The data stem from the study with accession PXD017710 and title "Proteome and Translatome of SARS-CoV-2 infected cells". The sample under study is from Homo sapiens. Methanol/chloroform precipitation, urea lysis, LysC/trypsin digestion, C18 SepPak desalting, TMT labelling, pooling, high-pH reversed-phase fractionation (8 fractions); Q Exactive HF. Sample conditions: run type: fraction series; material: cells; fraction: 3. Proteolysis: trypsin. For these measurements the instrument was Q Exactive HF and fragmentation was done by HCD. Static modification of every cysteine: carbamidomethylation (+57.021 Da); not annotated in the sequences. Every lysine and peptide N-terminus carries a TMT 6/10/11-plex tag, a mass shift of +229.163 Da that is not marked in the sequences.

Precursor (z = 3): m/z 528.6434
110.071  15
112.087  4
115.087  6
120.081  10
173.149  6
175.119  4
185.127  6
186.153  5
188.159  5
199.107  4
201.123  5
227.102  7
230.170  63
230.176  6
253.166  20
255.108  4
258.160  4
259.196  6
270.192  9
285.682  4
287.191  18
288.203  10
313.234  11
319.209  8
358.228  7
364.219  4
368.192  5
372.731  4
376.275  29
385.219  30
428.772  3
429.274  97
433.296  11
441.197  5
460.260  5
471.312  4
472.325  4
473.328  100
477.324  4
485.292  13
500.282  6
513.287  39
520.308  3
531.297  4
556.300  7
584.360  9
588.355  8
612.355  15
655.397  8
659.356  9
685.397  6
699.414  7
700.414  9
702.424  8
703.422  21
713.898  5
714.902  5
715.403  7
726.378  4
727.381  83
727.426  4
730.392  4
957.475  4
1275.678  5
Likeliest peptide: GPEVDIRDPK
Est. probability: 99%
Modifications: only the fixed ones
Formula: C64[13C]8H120N16[15N]2O21
Theoretical neutral mass: 1582.9085 Da
Precursor error: -0.1 ppm
Matched intensity: 66%
Backbone bonds with an ion: 8 of 9
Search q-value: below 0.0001
Source protein: Neuroblast differentiation-associated protein AHNAK (AHNAK, Q09666)
Position in protein: 4624-4633
Observed mass: 1582.908 Da
Order taken from the database: P2-E3
Assignments: 473.328 -> y2; 429.274 -> y5^2+; 727.381 -> b5; 230.170 -> whole tag; 513.287 -> b3; 385.219 -> int(DIR); 376.275 -> y1; 287.191 -> b1; 612.355 -> b4; 485.292 -> a3; 270.192 -> int(IR); 584.360 -> a4; 588.355 -> y3; 227.102 -> int(PE); 556.300 -> b8^2+; 259.196 -> a1; 441.197 -> int(PEVD); 372.731 -> y4^2+; 727.426 -> y4-NH3; 364.219 -> y4-NH3^2+; 112.087 -> R-NH3 immonium; 199.107 -> int(PE-CO)